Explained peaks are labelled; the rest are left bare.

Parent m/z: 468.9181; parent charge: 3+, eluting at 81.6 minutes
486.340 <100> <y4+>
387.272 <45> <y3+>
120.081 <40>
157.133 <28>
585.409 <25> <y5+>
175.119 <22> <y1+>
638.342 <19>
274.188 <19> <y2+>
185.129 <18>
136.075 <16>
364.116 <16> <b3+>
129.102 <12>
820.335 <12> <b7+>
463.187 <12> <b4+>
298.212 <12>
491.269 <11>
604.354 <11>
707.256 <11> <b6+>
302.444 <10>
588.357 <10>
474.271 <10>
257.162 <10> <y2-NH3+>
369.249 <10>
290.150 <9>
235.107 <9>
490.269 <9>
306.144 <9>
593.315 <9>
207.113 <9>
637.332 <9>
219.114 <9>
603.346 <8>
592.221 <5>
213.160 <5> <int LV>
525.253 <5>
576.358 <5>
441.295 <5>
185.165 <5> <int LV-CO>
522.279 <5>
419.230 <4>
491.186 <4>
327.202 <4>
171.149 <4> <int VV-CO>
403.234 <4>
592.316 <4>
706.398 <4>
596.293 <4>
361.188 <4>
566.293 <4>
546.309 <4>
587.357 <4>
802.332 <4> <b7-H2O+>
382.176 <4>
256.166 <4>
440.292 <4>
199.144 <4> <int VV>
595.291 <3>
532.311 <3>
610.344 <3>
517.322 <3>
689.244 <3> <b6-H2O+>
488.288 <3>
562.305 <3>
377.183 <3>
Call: DTM[Oxidation]VEDLVVLVR
Certainty: 99%
Monoisotopic mass: 1403.7330 Da
Precursor error: -0.4 ppm
Explained intensity: 43%
From protein: Complement component C8 beta chain (C8B, P07358)
Measured neutral mass: 1403.732 Da
Residues whose order the peaks leave open: D1-M3, E5-D6

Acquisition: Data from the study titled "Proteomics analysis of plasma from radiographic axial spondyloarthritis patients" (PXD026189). Species sampled: Homo sapiens. The sample was digested using trypsin. The data come from Q Exactive HF.